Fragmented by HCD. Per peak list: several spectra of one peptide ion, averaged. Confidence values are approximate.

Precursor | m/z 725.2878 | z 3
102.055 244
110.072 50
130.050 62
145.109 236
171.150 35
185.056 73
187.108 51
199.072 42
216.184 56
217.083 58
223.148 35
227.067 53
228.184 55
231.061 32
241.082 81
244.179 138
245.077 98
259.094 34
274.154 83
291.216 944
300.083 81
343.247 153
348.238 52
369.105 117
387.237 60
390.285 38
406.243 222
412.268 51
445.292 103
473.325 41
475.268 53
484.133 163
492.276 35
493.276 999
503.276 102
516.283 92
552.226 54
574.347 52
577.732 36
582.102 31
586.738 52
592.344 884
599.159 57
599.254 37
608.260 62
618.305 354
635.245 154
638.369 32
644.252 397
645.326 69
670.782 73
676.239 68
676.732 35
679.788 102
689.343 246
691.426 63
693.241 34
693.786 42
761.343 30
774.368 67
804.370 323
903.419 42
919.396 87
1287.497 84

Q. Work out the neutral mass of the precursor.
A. (m/z − 1.00728) × 3 = 2172.842 Da.

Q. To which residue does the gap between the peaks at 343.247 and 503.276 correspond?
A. Observed difference: 160.029. Matching residue: cysteine (C) with carbamidomethylation. Residue mass: 160.031.

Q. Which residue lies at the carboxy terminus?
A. Lysine [K].

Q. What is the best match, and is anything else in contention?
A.
1. (itraq4)-VVC(cam)DADDS(ph)DS(ph)DVVSDK(itraq4) (0.99)

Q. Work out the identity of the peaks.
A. 291.216 is y1, 406.243 is y2, 493.276 is y3, 592.344 is y4, 244.179 is b1, 343.247 is b2, 503.276 is b3, 618.305 is b4, 689.343 is b5, 804.370 is b6, 919.396 is b7, 475.268 is y3-18, 216.184 is a1, 187.108 is int. VS, 231.061 is int. DD, 145.109 is intact tag

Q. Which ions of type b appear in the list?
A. b1, b2, b3, b4, b5, b6 and b7.